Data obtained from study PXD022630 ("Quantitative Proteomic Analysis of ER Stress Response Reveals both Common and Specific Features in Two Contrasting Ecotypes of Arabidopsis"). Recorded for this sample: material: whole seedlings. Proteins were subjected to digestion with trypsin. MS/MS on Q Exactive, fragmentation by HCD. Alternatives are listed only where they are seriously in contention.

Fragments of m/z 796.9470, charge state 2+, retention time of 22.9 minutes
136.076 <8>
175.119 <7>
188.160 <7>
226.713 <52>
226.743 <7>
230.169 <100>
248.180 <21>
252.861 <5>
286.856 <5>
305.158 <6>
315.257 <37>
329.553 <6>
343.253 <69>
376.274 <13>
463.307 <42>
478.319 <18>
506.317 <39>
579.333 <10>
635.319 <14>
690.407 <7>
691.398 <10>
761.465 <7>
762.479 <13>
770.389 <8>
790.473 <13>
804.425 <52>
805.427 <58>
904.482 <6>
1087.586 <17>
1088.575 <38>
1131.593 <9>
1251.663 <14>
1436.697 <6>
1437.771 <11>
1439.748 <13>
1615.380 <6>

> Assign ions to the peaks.
376.274 y1 | 463.307 y2 | 804.425 y5 | 1087.586 y8 | 343.253 b1 | 506.317 b2 | 690.407 b4 | 315.257 a1 | 478.319 a2 | 136.076 imm(Y) | 230.169 intact tag

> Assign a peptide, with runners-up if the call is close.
{"(+229.16)-LYPSVPEDSK(+229.16)": 0.99}